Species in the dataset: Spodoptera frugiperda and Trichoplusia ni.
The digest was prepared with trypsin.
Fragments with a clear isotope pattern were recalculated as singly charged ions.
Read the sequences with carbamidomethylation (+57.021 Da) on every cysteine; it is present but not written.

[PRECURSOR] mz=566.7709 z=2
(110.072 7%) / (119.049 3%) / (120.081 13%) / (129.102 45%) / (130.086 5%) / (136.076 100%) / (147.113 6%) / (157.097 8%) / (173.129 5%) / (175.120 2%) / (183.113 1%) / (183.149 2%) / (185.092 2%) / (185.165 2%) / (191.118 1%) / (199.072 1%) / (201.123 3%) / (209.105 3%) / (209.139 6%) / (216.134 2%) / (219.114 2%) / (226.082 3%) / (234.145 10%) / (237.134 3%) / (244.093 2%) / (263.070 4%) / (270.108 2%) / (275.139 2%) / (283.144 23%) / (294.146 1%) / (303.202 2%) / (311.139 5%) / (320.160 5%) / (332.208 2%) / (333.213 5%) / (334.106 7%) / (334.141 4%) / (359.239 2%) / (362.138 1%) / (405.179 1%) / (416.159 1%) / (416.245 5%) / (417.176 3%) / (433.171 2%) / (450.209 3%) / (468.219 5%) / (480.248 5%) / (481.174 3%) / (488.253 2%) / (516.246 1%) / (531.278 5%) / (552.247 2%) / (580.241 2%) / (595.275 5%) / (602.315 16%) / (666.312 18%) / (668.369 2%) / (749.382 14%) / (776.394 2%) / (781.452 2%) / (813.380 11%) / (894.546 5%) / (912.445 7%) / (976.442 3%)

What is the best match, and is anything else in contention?
GVYFADM[+15.9949]VSK
Est. probability: 99%

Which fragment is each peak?
y1+ (147.113) | y2+ (234.145) | y3+ (333.213) | y4+ (480.248) | y5+ (595.275) | y6+ (666.312) | y7+ (813.380) | y8+ (976.442) | b2+ (157.097) | b3+ (320.160) | y1-NH3+ (130.086) | y2-H2O+ (216.134) | y5-CH4SO+ (531.278) | y6-CH4SO+ (602.315) | y7-CH4SO+ (749.382) | y8-CH4SO+ (912.445) | a2+ (129.102) | internal-FA-CO (191.118) | internal-FA (219.114) | internal-DM[+15.9949] (263.070) | internal-YF-CO (283.144) | internal-YF (311.139) | internal-ADM[+15.9949] (334.106) | internal-FAD (334.141) | internal-DM[+15.9949]V (362.138) | internal-ADM[+15.9949]V (433.171) | internal-FADM[+15.9949] (481.174) | immonium F (120.081) | immonium Y (136.076)